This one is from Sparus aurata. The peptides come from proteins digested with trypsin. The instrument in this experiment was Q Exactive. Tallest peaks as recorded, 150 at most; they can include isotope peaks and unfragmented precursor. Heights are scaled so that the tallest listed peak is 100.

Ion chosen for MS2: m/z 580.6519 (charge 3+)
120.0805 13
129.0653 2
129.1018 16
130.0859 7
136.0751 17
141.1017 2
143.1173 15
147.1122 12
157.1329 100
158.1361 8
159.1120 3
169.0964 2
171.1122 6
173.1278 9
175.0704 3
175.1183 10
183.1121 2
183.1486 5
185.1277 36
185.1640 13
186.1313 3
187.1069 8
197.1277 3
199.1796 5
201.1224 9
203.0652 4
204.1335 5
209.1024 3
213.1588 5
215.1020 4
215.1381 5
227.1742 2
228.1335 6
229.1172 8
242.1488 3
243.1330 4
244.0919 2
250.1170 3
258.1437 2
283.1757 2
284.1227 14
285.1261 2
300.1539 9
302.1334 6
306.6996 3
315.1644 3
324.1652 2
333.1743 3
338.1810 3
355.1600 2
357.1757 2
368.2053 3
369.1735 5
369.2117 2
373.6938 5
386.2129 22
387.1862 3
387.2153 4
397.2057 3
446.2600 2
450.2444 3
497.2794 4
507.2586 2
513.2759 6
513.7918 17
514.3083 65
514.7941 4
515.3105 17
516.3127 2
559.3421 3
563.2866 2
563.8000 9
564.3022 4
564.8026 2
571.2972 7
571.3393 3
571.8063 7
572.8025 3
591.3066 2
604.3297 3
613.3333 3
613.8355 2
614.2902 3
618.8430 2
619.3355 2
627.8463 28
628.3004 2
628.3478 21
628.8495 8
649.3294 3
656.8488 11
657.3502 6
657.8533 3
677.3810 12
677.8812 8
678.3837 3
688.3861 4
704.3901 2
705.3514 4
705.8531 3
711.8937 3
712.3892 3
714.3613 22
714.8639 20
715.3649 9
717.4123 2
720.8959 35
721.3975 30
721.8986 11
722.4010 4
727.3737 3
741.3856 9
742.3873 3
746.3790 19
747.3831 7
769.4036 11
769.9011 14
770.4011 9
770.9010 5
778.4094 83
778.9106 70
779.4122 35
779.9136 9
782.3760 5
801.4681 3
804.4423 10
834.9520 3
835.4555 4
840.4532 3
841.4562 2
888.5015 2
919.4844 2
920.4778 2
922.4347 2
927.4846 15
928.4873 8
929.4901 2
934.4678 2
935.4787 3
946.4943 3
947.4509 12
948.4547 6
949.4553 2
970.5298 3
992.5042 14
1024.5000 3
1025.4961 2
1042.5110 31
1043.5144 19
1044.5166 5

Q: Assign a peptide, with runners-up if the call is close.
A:
1. ALDSVLDQLRDPNRK (prob. 0.99)

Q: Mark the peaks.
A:
  129.1018 y1-H2O
  130.0859 y1-NH3
  147.1122 y1
  157.1329 a2
  158.1361 a2 iso1
  159.1120 internal-SV-CO
  169.0964 internal-SV-H2O
  175.0704 internal-DS-CO
  185.1277 b2
  185.1640 internal-VL-CO
  186.1313 b2 iso1
  187.1069 internal-SV
  201.1224 internal-LD-CO
  203.0652 internal-DS
  213.1588 internal-VL
  229.1172 internal-LD
  242.1488 internal-QL
  244.0919 internal-DQ
  284.1227 internal-DSV-H2O
  285.1261 internal-DSV-H2O iso1
  300.1539 b3
  302.1334 internal-DSV
  357.1757 internal-LDQ
  368.2053 internal-PNR
  369.1735 b4-H2O
  387.1862 b4
  497.2794 y4-NH3
  513.2759 internal-DQLR
  513.7918 y8++
  514.3083 y4
  515.3105 y4 iso1
  516.3127 y4 iso2
  618.8430 y10-H2O++
  619.3355 y10-NH3++
  627.8463 y10++
  628.3478 y10++ iso1
  628.8495 y10++ iso2
  677.3810 y11++
  677.8812 y11++ iso1
  678.3837 y11++ iso2
  711.8937 y12-H2O++
  712.3892 y12-H2O++ iso1
  714.3613 b7
  715.3649 b7 iso1
  720.8959 y12++
  721.3975 y12++ iso1
  721.8986 y12++ iso2
  722.4010 y12++ iso3
  769.4036 y13-H2O++
  769.9011 y13-NH3++
  770.4011 y13-NH3++ iso1
  770.9010 y13-NH3++ iso2
  778.4094 y13++
  778.9106 y13++ iso1
  779.4122 y13++ iso2
  779.9136 y13++ iso3
  834.9520 y14++
  835.4555 y14++ iso1

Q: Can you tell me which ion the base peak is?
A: You are looking at a2 at m/z 157.1329, which corresponds to the first 2 residues (AL), charge 1+, minus CO.

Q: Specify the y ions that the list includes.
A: y1, y4, y8, y10, y11, y12, y13 and y14.

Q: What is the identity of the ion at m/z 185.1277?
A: mz=185.1277; ion=b2; description=the first 2 residues (AL), charge 1+

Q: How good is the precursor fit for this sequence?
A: The deviation from the calculated m/z of 580.6515 is +0.7 ppm.